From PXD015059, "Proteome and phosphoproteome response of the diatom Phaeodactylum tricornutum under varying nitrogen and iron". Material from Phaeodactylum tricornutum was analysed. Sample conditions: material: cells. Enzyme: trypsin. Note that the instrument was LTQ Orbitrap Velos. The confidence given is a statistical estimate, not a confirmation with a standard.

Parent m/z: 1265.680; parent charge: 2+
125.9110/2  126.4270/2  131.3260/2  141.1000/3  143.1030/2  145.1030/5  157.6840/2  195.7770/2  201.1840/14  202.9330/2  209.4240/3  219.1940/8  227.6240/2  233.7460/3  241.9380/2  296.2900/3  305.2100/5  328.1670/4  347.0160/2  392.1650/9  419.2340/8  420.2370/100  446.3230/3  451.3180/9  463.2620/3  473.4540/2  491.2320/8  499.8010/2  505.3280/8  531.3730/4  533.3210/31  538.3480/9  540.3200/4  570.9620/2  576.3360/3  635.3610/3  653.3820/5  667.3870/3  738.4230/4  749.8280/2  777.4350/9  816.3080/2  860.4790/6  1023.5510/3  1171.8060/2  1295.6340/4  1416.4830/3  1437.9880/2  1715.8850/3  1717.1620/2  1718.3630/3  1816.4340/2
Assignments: 451.3180 -> y1, 538.3480 -> y2, 667.3870 -> y3, 738.4230 -> y4, 1295.6340 -> y9, 420.2370 -> b1, 533.3210 -> b2, 777.4350 -> b4, 1023.5510 -> b6, 860.4790 -> b5-CH4SO, 505.3280 -> a2, 392.1650 -> internal-PFM[Oxidation], 491.2320 -> internal-PFM[Oxidation]V, 305.2100 -> cleaved tag
Putative peptide: [iTRAQ8plex]-DIPFM[Oxidation]VIVGEEELAESK[iTRAQ8plex] - 99%
Elemental formula: C99[13C]14H184N24[15N]2O36S | Matched intensity: 62% | Backbone bonds with an ion: 9 of 16 | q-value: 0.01 | From protein: Histidine--tRNA ligase, cytoplasmic (PTTT1_LOCUS33023, A0A8J9T006) | Position in protein: 398-414 | Precursor neutral mass: 2529.345 Da